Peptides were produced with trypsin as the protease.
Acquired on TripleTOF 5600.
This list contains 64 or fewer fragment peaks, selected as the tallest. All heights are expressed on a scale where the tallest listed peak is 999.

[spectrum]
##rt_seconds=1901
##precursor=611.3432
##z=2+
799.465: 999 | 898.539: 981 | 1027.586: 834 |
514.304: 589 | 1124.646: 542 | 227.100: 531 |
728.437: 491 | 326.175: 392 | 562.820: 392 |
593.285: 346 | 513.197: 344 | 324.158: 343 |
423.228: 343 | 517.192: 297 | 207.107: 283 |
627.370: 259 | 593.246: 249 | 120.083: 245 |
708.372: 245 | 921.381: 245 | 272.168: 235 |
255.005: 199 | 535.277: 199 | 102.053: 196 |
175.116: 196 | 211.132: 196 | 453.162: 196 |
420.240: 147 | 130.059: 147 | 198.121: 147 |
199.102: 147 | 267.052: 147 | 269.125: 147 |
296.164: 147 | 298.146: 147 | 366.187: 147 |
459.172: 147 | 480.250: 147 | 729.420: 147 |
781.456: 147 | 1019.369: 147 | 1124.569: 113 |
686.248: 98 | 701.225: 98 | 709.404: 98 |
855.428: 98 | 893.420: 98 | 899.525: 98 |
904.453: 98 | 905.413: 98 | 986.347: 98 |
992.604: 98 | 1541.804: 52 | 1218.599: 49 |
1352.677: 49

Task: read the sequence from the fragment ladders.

A neutral mass of 1220.672 Da follows from the precursor at m/z 611.3432 with charge 2+.

y series (read from the C-terminus; start 19.018, water plus a proton):
y1 175.116: +156.098 = R
y? 514.304: +339.188 = residues not identified by this step
y? 627.370: +113.066 = L/I
y? 728.437: +101.067 = T
y? 799.465: +71.028 = A
y? 898.539: +99.074 = V
y? 1027.586: +129.047 = E
y? 1124.646: +97.060 = P
Delta mass, final y ion to intact peptide (MH+): 97.03 = P

Series: b; read from: N-terminus; start: a proton (1.007):
b? 324.158: +323.151 = a gap, perhaps H + W
b? 423.228: +99.070 = V

Together the steps give PPEVATL<339.188>R, with each open stretch written as its mass. L is written for L/I.

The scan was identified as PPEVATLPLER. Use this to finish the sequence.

PLE weighs 339.179, for the gap of 339.188.
The peptide's calculated mass is 1220.676 Da.

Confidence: near certain
Labelled peaks: 175.12 y1, 296.16 a3, 324.16 b3, 326.18 internal PEV, 423.23 b4, 514.30 y4, 562.82 y10++, 627.37 y5, 728.44 y6, 781.46 y7-H2O, 799.47 y7, 898.54 y8, 1027.59 y9, 1124.65 y10